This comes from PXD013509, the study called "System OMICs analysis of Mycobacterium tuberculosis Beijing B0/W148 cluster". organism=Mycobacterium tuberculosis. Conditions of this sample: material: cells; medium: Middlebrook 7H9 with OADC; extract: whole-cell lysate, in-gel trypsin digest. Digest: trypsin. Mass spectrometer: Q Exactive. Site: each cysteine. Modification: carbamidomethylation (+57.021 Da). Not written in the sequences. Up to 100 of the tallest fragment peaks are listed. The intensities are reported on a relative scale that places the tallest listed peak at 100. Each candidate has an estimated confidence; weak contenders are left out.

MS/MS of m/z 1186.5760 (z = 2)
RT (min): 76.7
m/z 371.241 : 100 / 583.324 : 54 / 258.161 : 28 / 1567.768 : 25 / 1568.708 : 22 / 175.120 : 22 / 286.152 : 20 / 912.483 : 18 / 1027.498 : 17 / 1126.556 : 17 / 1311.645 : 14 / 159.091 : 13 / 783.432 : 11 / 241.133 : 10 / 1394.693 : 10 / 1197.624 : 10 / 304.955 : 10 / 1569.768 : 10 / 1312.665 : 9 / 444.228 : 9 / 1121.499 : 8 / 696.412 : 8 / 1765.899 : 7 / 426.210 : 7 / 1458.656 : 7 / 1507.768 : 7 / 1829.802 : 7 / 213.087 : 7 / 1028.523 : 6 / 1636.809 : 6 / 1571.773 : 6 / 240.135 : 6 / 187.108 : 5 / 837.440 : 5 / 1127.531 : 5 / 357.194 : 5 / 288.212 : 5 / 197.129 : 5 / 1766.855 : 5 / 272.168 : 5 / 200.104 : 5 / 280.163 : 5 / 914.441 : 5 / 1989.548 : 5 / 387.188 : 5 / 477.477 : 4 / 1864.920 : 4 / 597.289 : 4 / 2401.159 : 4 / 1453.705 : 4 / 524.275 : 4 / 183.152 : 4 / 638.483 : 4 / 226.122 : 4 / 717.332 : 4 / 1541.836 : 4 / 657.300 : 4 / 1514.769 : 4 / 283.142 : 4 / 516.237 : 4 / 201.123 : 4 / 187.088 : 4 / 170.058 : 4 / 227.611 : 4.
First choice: WVASVEELM[Oxidation]NAVDESIPDPVR, firm
Formula: C103H162N26O36S
Precursor error: +0.4 ppm
Bond coverage: 14 of 20
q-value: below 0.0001
Neutral mass: 2371.137 Da
Order not shown by the fragments: W1-V2, V5-E7, L8-M9, P17-D18, P19-V20
Identified fragments: {"159.091": "imm W", "175.120": "y1+", "187.108": "internal-SV", "197.129": "internal-PV", "201.123": "internal-SI", "213.087": "internal-PD", "258.161": "a2+", "286.152": "b2+", "357.194": "b3+", "371.241": "y3+", "387.188": "internal-ASVE", "426.210": "b4-H2O+", "444.228": "b4+", "583.324": "y5+", "696.412": "y6+", "783.432": "y7+", "912.483": "y8+", "1027.498": "y9+", "1126.556": "y10+", "1197.624": "y11+", "1311.645": "y12+", "1394.693": "y13-CH4SO+", "1571.773": "y14+"}